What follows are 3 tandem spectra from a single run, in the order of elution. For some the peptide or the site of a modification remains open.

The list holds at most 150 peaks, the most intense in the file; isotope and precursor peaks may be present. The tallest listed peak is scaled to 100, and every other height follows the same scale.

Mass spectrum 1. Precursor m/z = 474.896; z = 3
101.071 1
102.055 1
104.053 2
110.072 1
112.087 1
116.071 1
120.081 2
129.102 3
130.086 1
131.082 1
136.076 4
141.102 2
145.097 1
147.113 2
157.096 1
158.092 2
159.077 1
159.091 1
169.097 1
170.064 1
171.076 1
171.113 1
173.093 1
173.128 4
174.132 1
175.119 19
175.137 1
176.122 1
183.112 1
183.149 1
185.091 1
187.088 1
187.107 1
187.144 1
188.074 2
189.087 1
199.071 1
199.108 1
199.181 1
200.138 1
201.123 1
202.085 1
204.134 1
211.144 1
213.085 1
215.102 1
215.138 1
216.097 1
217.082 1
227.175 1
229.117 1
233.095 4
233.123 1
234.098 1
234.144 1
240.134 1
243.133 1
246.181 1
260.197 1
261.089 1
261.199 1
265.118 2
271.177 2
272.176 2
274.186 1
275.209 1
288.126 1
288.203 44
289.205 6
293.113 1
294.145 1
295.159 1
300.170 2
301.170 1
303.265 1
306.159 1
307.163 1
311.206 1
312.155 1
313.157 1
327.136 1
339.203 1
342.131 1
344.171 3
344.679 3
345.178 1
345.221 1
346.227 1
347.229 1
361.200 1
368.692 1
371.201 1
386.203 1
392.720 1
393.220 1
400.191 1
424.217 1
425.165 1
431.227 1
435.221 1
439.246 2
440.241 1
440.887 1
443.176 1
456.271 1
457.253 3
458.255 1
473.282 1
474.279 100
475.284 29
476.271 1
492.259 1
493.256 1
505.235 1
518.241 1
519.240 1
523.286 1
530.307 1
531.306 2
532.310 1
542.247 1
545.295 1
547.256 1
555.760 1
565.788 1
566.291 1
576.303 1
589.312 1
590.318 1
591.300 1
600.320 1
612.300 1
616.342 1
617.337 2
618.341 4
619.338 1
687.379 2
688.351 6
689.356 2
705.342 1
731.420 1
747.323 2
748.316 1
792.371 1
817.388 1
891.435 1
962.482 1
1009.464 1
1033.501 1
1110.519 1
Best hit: YEPAAVSEQ(deam)GDKK
Reliability: 65%
Marked peaks:
102.055: immonium E
129.102: y1-H2O
130.086: y1-NH3
136.076: immonium Y
147.113: y1
187.107: y3-NH3++
265.118: a2
275.209: y2
293.113: b2
344.171: y6-H2O++
345.178: y10+++
565.788: y11++
566.291: y11++ isotope
576.303: y5
705.342: y6
792.371: y7
891.435: y8
962.482: y9
1033.501: y10

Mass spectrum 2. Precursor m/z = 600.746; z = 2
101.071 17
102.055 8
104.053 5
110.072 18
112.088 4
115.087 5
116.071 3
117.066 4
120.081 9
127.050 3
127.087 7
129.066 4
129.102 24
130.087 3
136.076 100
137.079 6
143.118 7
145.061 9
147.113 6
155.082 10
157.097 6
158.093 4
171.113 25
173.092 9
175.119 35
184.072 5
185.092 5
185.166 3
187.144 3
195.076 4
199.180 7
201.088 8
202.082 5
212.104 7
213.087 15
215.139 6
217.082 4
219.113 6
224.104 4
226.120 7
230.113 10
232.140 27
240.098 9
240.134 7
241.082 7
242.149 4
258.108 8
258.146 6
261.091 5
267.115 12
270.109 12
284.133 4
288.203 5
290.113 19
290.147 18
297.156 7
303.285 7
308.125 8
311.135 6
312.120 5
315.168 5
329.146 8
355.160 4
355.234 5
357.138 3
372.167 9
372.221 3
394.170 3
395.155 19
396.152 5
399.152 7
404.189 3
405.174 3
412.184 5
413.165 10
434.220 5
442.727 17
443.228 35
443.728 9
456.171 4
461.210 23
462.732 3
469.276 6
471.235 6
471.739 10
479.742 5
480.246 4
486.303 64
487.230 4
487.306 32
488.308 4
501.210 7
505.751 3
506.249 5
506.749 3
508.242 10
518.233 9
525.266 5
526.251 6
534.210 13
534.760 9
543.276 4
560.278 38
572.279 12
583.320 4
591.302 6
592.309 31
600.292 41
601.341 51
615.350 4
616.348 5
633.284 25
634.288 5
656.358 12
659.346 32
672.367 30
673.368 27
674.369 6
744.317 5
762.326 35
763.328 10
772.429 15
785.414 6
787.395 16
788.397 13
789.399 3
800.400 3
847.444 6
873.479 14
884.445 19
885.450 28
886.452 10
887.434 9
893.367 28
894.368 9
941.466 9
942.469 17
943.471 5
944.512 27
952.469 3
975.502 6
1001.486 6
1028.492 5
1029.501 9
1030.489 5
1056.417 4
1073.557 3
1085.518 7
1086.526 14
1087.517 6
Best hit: GSYMEVEDN(deam)R
Reliability: 99%
Mods: deamidation on N9
Marked peaks:
102.055: immonium E
104.053: immonium M
112.088: immonium R-NH3
117.066: a2
127.050: b2-H2O
136.076: immonium Y
137.079: immonium Y isotope
145.061: b2
158.093: y1-NH3
175.119: y1
290.113: b3-H2O
290.147: y2
308.125: b3
405.174: y3
534.210: y4
633.284: y5
634.288: y5 isotope
744.317: y6-H2O
762.326: y6
763.328: y6 isotope
893.367: y7
894.368: y7 isotope

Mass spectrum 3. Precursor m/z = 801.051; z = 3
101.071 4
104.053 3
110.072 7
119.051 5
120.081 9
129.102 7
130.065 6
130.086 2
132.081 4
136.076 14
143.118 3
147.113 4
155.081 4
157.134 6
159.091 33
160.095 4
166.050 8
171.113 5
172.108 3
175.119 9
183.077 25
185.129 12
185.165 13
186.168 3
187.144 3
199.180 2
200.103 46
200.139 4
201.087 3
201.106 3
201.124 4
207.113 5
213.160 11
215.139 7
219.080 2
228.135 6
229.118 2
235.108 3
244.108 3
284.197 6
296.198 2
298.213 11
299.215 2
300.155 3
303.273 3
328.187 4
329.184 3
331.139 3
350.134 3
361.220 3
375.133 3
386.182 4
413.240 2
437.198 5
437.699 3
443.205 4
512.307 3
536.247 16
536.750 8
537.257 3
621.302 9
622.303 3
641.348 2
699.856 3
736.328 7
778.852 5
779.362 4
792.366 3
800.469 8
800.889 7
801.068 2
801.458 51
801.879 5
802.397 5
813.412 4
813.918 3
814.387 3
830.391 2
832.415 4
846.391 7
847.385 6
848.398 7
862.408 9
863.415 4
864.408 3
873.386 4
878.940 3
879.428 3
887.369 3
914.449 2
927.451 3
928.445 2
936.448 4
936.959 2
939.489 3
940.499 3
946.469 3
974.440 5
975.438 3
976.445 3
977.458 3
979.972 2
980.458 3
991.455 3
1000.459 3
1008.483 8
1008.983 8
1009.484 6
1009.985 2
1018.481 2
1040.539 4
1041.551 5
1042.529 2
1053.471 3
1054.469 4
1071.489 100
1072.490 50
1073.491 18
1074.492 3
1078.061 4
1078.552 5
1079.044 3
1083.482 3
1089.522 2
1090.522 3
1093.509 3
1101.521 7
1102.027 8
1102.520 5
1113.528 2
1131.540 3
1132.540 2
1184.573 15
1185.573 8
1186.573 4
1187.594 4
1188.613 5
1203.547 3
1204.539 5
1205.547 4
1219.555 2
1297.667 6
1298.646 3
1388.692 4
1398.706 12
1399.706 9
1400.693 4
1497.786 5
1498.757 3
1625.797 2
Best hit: AQWGSN(deam)MQVTLIPTHDSEVMR
Reliability: 95%
Mods: deamidation on N6
Marked peaks:
101.071: immonium Q
104.053: immonium M
110.072: immonium H
159.091: immonium W
160.095: immonium W isotope
172.108: a2
175.119: y1
183.077: b2-NH3
187.144: TL-CO internal
200.103: b2
200.139: QV-CO internal
201.106: b2 isotope
201.124: VT internal
215.139: TL internal
228.135: QV internal
229.118: EV internal
244.108: WG internal
329.184: QVT internal
331.139: WGS internal
375.133: N(deam)MQ internal
386.182: b3
437.198: y7++
437.699: y7++ isotope
443.205: b4
536.247: y9++
536.750: y9++ isotope
537.257: y9++ 2nd isotope
621.302: y5
622.303: y5 isotope
699.856: y12++
736.328: y6
873.386: y7
878.940: y15++
927.451: y16-H2O++
936.448: y16++
974.440: y8
975.438: y8 isotope
976.445: y8 2nd isotope
979.972: y17++
1008.483: y18++
1008.983: y18++ isotope
1009.484: y18++ 2nd isotope
1009.985: y18++ 3rd isotope
1053.471: y9-H2O
1054.469: y9-NH3
1071.489: y9
1072.490: y9 isotope
1073.491: y9 2nd isotope
1074.492: y9 3rd isotope
1101.521: y19++
1102.027: y19++ isotope
1102.520: y19++ 2nd isotope
1184.573: y10
1185.573: y10 isotope
1186.573: y10 2nd isotope
1297.667: y11
1398.706: y12
1399.706: y12 isotope
1497.786: y13

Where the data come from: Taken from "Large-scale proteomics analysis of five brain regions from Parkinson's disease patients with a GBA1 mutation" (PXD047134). The sample material stems from Homo sapiens. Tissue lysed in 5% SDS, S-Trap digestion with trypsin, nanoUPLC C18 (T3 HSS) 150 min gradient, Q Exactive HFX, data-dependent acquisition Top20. Sample details: material: brain tissue; clinical group: idiopathic Parkinson's disease. The protease here was trypsin. These are HCD spectra.